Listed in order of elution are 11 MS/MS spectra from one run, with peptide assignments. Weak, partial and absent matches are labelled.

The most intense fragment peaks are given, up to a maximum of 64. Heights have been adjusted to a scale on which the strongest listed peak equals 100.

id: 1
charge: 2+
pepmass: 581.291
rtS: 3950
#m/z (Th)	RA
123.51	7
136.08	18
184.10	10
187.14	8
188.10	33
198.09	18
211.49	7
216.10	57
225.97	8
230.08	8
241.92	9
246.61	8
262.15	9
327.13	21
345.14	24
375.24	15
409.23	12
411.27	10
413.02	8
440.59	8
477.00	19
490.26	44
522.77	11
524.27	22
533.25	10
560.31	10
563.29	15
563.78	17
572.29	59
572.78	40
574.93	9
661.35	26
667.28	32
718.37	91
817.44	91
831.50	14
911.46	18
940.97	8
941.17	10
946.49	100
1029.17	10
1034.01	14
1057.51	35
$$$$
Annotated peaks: 188.10 -> a(2) | 198.09 -> b(2)-H2O | 216.10 -> b(2) | 262.15 -> y(2) | 327.13 -> b(3)-H2O | 345.14 -> b(3) | 375.24 -> y(3) | 409.23 -> y(6)++ | 490.26 -> y(4) | 524.27 -> y(8)++ | 572.29 -> parent-H2O++ | 572.78 -> parent-NH3++ | 718.37 -> y(5) | 817.44 -> y(6) | 946.49 -> y(7)
ID: NTEVK[Succinyl]DLSR (high, 90%)
Measured neutral mass: 1160.567 Da | Stretches of unproven order: S8-R9

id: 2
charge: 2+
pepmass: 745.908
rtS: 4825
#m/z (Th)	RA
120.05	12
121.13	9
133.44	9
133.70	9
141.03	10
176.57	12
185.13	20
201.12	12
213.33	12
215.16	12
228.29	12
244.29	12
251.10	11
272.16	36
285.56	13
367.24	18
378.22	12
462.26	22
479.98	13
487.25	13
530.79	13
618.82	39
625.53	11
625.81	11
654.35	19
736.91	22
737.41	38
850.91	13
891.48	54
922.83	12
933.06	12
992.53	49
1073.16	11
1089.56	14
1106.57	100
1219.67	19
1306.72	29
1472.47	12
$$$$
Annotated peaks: 185.13 -> b(2) | 201.12 -> int(SI) | 272.16 -> b(3) | 367.24 -> b(4)-H2O | 462.26 -> y(3) | 891.48 -> y(8) | 992.53 -> y(9) | 1106.57 -> y(10) | 1219.67 -> y(11)
ID: LASINTGTTVASK[Succinyl]K (very low, 35%); or LASINTGTTVASKK[Succinyl] (very low, 5%)
The peaks do not settle the modification site.
Measured neutral mass: 1489.801 Da

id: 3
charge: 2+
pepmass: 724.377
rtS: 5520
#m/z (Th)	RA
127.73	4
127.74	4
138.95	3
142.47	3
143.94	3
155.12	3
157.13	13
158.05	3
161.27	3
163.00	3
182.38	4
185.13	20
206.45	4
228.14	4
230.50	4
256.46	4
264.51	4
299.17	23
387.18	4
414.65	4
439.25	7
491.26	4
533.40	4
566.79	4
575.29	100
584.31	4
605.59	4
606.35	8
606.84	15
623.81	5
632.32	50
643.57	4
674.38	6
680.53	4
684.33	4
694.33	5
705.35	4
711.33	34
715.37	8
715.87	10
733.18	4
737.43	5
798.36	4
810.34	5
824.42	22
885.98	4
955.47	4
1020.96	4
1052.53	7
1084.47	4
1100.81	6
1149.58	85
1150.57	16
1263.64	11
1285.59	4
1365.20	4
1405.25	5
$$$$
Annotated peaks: 157.13 -> a(2) | 185.13 -> b(2) | 228.14 -> int(LN) | 299.17 -> b(3) | 439.25 -> int(PK[Succinyl]I) | 575.29 -> y(10)++ | 623.81 -> y(11)-NH3++ | 632.32 -> y(11)++ | 711.33 -> y(7) | 715.37 -> parent-H2O++ | 715.87 -> parent-NH3++ | 737.43 -> b(6) | 824.42 -> y(8) | 1052.53 -> y(9) | 1149.58 -> y(10)
ID: ALNPK[Succinyl]IGYDAASK (low, 40%)
Measured neutral mass: 1446.739 Da

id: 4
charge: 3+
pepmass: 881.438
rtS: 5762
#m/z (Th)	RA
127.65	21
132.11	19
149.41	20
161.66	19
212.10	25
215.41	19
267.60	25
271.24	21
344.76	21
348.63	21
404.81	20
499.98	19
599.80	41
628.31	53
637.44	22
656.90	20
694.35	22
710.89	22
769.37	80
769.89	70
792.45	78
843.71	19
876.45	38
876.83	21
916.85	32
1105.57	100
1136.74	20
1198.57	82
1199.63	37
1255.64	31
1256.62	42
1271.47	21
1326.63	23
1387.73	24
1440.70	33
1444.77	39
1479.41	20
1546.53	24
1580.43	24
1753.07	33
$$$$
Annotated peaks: 212.10 -> int(PN) | 599.80 -> y(10)++ | 628.31 -> y(11)++ | 694.35 -> b(13)++ | 769.37 -> y(14)++ | 792.45 -> b(7) | 876.45 -> b(16)-H2O++ | 1105.57 -> b(10) | 1198.57 -> y(10) | 1255.64 -> y(11) | 1256.62 -> y(23)-NH3++ | 1326.63 -> y(12) | 1387.73 -> b(13) | 1440.70 -> y(13)
ID: LQAQHLTPSEPNAGPK[Succinyl]YNNAIHAA (low, 40%)
Measured neutral mass: 2641.292 Da

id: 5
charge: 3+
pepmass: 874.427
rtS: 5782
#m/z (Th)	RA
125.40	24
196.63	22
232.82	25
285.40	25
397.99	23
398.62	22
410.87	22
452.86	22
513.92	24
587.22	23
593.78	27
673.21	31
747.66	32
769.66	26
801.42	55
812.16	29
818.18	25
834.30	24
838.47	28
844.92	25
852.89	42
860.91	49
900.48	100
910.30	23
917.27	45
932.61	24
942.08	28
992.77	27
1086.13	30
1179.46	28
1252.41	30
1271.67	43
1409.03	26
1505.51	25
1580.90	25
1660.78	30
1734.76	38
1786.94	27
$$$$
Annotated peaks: 593.78 -> b(11)++ | 801.42 -> y(7) | 860.91 -> b(16)++ | 900.48 -> y(8) | 1271.67 -> y(12)
ID: QGTFHASISQEYGTNVVGGTNPK[Succinyl]K selected as M+1 (very low, 25%); or QGTFHASISQEYGTNVVGGTNPKK[Succinyl] selected as M+1 (very low, 15%)
The peaks do not settle the modification site.
Measured neutral mass: 2620.259 Da (M+1 peak)

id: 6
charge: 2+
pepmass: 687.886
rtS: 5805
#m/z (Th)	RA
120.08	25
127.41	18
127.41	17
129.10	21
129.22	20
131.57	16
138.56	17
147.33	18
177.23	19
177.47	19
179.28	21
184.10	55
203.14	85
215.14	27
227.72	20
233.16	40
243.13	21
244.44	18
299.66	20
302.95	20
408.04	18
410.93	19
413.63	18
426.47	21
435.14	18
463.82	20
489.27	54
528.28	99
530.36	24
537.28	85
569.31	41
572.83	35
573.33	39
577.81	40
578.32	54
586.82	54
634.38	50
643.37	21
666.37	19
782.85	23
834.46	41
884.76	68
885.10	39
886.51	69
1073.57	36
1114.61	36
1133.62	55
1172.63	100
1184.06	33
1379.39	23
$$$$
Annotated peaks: 120.08 -> immonium F | 203.14 -> y(2) | 233.16 -> a(2) | 489.27 -> b(3) | 528.28 -> b(4)-H2O | 537.28 -> b(9)++ | 577.81 -> b(10)-H2O++ | 578.32 -> b(10)-H2O++ isotope | 586.82 -> b(10)++ | 886.51 -> y(9) | 1073.57 -> b(9) | 1114.61 -> y(10) | 1172.63 -> b(10)
ID: FLK[Succinyl]GKPNSTVLA (low, 40%)
Measured neutral mass: 1373.757 Da

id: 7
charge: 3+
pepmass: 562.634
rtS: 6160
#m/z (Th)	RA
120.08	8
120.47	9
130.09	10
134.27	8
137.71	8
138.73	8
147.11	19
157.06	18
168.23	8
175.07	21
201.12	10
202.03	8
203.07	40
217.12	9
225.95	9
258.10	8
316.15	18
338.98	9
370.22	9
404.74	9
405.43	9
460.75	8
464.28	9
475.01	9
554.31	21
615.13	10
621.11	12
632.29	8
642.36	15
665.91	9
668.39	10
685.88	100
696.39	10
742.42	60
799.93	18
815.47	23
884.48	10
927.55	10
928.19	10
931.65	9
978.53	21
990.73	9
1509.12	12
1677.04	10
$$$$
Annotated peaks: 120.08 -> immonium F | 130.09 -> y(1)-NH3 | 147.11 -> y(1) | 175.07 -> a(2) | 201.12 -> int(LS) | 203.07 -> b(2) | 316.15 -> b(3) | 464.28 -> y(8)++ | 642.36 -> y(10)++ | 685.88 -> y(11)++ | 742.42 -> y(12)++ | 799.93 -> y(13)++ | 927.55 -> y(8)
ID: SDLSQK[Succinyl]GHFQLVVK (low, 40%)
Measured neutral mass: 1684.880 Da

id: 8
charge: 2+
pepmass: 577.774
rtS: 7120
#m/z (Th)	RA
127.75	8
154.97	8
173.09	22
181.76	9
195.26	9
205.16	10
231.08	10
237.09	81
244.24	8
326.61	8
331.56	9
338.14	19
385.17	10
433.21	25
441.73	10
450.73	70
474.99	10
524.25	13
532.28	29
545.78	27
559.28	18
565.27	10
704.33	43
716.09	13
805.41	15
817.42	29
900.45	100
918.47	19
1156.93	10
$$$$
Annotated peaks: 173.09 -> y(2)-CH4SO | 237.09 -> y(2) | 338.14 -> y(3) | 433.21 -> b(4) | 532.28 -> b(5) | 545.78 -> parent-CH4SO++ | 559.28 -> y(6)-CH4SO | 704.33 -> b(7) | 805.41 -> y(8)-CH4SO | 817.42 -> b(8) | 900.45 -> b(9)-H2O | 918.47 -> b(9)
ID: SPTFVGDLTM[Oxidation]A (very high, 99%)
Measured neutral mass: 1153.533 Da | Stretches of unproven order: S1-F4, G6-D7, M10-A11

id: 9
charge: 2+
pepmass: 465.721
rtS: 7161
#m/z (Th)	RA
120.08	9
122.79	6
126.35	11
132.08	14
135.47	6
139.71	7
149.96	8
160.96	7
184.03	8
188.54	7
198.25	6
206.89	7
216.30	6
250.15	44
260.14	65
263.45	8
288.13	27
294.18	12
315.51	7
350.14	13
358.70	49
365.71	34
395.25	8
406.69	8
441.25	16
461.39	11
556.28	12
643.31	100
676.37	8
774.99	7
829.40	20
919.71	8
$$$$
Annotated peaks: 120.08 -> immonium F | 260.14 -> a(2) | 288.13 -> b(2) | 294.18 -> y(2) | 350.14 -> int(SDF) | 406.69 -> y(6)-NH3++ | 441.25 -> y(3) | 556.28 -> y(4) | 643.31 -> y(5) | 829.40 -> y(6)
ID: TWSDFFK (very high, 99%)
Measured neutral mass: 929.427 Da | Stretches of unproven order: F6-K7

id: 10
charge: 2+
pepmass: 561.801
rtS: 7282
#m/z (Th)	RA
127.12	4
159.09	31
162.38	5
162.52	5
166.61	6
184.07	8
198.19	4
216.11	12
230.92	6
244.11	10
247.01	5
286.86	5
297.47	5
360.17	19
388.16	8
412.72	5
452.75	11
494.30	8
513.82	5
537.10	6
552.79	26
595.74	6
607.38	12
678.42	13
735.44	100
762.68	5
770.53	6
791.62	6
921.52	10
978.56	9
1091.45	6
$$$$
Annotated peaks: 159.09 -> immonium W | 184.07 -> b(3)-H2O | 216.11 -> int(GW-CO) | 244.11 -> int(GW) | 360.17 -> a(4) | 388.16 -> b(4) | 452.75 -> y(8)-NH3++ | 494.30 -> y(4) | 552.79 -> parent-H2O++ | 607.38 -> y(5) | 678.42 -> y(6) | 735.44 -> y(7) | 921.52 -> y(8) | 978.56 -> y(9)
ID: GSGWGAISFLK (very high, 99%)
Measured neutral mass: 1121.587 Da | Stretches of unproven order: G1-S2, S8-K11

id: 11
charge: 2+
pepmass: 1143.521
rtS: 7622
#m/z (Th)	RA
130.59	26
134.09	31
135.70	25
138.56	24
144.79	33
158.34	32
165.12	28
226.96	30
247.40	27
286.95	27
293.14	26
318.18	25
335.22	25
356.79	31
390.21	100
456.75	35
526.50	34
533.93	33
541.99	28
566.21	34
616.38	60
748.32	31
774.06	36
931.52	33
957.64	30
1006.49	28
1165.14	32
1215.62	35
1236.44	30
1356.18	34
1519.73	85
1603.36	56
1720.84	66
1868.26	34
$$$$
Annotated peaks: 390.21 -> y(3) | 566.21 -> b(5) | 616.38 -> y(5) | 748.32 -> b(7)-H2O | 931.52 -> y(7) | 1006.49 -> y(15)++ | 1519.73 -> y(11)
ID: SADEYSLYDM[Oxidation]YSK[Succinyl]LISQR selected as M+1 (low, 40%)
Measured neutral mass: 2285.027 Da (M+1 peak)

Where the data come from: organism=Saccharomyces cerevisiae. Experimental condition: material: mitochondria (mitoplasts); genotype: wild type; extract: anti-succinyllysine enrichment. Protease for the digest: trypsin. MS2 spectra: HCD, acquired on LTQ Orbitrap Elite.